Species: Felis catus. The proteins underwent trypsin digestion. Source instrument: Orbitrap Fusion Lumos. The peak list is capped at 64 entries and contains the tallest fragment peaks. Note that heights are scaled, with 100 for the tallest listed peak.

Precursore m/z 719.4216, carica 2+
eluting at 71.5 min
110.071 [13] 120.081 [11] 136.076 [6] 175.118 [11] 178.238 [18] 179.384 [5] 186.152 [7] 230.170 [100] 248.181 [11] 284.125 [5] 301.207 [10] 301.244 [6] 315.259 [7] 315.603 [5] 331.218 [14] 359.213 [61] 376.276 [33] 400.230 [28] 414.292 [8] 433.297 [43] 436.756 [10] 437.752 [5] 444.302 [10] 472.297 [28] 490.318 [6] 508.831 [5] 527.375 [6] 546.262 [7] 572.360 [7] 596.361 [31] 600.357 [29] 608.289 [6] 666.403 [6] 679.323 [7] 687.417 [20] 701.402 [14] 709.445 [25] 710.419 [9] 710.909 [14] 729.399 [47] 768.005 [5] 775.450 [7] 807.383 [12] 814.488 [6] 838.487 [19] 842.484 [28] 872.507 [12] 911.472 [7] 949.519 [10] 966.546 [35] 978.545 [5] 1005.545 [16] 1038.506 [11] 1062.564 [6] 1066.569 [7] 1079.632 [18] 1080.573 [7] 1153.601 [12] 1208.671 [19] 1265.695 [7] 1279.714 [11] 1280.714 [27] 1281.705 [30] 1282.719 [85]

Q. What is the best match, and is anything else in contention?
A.
  [+229.1629]-EIQELYGK[+229.1629] [confident, 99%]

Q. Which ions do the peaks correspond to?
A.
mz,ion
376.28,y1+
433.30,y2+
596.36,y3+
709.45,y4+
838.49,y5+
966.55,y6+
1079.63,y7+
359.21,b1+
472.30,b2+
600.36,b3+
729.40,b4+
842.48,b5+
1005.55,b6+
1062.56,b7+
949.52,y6-NH3+
331.22,a1+
444.30,a2+
572.36,a3+
701.40,a4+
814.49,a5+
710.42,p-H2O++
710.91,p-NH3++
136.08,Imm-Y
230.17,tag ion